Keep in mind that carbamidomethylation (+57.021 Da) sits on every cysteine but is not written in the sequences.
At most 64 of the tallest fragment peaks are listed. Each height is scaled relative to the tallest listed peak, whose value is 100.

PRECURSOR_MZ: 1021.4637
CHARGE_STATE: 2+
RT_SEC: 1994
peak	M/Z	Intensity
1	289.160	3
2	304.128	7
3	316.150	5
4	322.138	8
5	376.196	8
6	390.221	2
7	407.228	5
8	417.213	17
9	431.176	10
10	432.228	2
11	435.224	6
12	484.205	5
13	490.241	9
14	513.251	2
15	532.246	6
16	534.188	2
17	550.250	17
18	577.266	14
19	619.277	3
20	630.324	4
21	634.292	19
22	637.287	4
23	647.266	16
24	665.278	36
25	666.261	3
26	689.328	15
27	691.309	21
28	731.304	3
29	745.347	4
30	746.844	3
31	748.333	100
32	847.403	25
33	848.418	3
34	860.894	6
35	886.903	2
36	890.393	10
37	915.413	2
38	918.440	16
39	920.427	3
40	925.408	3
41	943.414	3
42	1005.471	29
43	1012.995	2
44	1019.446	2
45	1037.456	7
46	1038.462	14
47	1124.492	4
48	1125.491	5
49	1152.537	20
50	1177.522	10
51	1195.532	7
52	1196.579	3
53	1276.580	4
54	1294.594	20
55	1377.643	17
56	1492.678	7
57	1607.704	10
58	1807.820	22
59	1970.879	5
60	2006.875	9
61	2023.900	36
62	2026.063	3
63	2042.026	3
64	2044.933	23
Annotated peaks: 289.160 is y2; 376.196 is y3; 490.241 is y4; 577.266 is y5; 634.292 is y6; 691.309 is y7; 748.333 is y8; 847.403 is y9; 918.440 is y10; 1005.471 is y11; 1152.537 is y12; 1377.643 is y14; 689.328 is y14²⁺; 1492.678 is y15; 746.844 is y15²⁺; 1607.704 is y16; 860.894 is y17²⁺; 1807.820 is y18; 1970.879 is y19; 322.138 is b3; 435.224 is b4; 550.250 is b5; 665.278 is b6; 890.393 is b8; 1037.456 is b9; 1124.492 is b10; 1195.532 is b11; 1294.594 is b12; 731.304 is y8-NH3; 304.128 is b3-H2O; 417.213 is b4-H2O; 532.246 is b5-H2O; 647.266 is b6-H2O; 1019.446 is b9-H2O; 1177.522 is b11-H2O; 1276.580 is b12-H2O; 407.228 is a4; 637.287 is a6; 316.150 is int. SID; 431.176 is int. SIDD; 630.324 is int. PQFSAV; 1125.491 is b10 13C
Peptide call: AYSIDDPQFSAVGGGSNSNR
ID confidence: 99%
Modifications: none
Molecular formula: C85H128N26O33
Theoretical neutral mass: 2040.9137 Da
Matched intensity: 81%
Bonds covered: 17 of 19
From protein: TonB-dependent receptor (CCNA_02048, A0A0H3C9P0)
Residues: 530-549
Species: Caulobacter vibrioides
Measured neutral mass: 2040.913 Da
Cleavage: one end was not made by the enzyme
Residues whose order the peaks leave open: P7-Q8, N19-R20

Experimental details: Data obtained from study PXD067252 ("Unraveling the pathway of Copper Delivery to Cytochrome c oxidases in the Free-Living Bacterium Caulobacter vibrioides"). Species of origin: Caulobacter vibrioides NA1000. The sample: strain: NA1000; material: whole cells. Protein cleavage by trypsin. The instrument in this experiment was timsTOF Pro.